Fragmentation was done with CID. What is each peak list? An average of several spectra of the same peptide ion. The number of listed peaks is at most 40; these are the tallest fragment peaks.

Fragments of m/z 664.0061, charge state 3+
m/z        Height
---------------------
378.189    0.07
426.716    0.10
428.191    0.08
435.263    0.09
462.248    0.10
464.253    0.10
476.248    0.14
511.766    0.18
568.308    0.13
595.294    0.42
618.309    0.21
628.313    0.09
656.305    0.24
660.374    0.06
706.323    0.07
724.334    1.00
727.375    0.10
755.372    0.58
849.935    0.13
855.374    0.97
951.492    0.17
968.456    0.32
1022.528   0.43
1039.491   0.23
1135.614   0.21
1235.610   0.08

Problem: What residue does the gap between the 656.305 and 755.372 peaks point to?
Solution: Peak-to-peak difference 99.067; matches valine (V), residue mass 99.068.

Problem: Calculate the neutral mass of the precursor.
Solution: Take the m/z, subtract 1.00728, multiply what remains by 3, and you get 1988.996 Da.

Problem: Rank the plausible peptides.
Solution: YQNLHVPVALMEC(cam)FLR
Confidence: secure, 99%
Close rivals: none close

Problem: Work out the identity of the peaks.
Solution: 724.334 (y5); 855.374 (y6); 755.372 (b6); 1022.528 (b9); 595.294 (y4); 968.456 (y7); 656.305 (b5); 1039.491 (y8); 1135.614 (b10); 618.309 (y10^2); 511.766 (b9^2); 951.492 (b8); 476.248 (b8^2); 568.308 (b10^2); 849.935 (y14^2); 727.375 (a6); 464.253 (int(NLHV)); 426.716 (b7^2); 435.263 (y3); 628.313 (a5); 428.191 (y6^2); 1235.610 (y10); 706.323 (y5-18); 378.189 (b6^2)